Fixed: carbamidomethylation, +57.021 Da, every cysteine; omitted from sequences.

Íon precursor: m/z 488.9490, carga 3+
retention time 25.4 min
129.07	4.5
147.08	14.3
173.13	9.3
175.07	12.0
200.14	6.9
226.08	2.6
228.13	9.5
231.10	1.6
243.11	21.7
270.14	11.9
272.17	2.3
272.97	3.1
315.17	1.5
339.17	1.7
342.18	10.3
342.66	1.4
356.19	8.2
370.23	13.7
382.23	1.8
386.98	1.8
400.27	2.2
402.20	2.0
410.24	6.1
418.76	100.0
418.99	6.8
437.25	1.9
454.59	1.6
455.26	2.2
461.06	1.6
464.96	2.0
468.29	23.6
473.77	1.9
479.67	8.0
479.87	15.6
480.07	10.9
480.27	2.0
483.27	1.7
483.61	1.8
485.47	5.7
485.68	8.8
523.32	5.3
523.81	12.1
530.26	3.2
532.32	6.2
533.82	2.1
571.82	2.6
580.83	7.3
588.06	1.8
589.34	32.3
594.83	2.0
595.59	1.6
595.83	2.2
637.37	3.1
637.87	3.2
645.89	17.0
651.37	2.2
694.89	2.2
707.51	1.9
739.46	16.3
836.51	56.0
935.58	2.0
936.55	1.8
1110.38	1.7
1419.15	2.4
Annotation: 147.08 [a2], 175.07 [b2], 200.14 [internal LN-CO], 228.13 [internal LN], 243.11 [internal NQ], 270.14 [b3-H2O], 272.17 [y2], 315.17 [internal SLN], 342.18 [internal NQV], 356.19 [internal LNQ], 370.23 [y6(2+)], 400.27 [y3], 402.20 [b4], 410.24 [y7-NH3(2+)], 418.76 [y7(2+)], 437.25 [internal PPNK], 455.26 [internal LNQV], 468.29 [y8(2+)], 523.81 [y9-NH3(2+)], 530.26 [b5], 532.32 [y9(2+)], 580.83 [y10-NH3(2+)], 589.34 [y10(2+)], 637.37 [y11-NH3(2+)], 637.87 [y11-NH3(2+) iso1], 645.89 [y11(2+)], 739.46 [y6], 836.51 [y7], 935.58 [y8]
Ranked matches: {"SSLNQVPPNKKPR": "secure"}
Modifications: none
Calculated mass: 1463.8209 Da
Intensity explained: 76%
Protein match: Cyclin-dependent kinase 19 (CDK19, Q9BWU1)
Observed mass: 1463.825 Da
Order taken from the database: P8-K10, P12-R13

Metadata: Species sampled: Homo sapiens. The spectra were recorded with HCD fragmentation.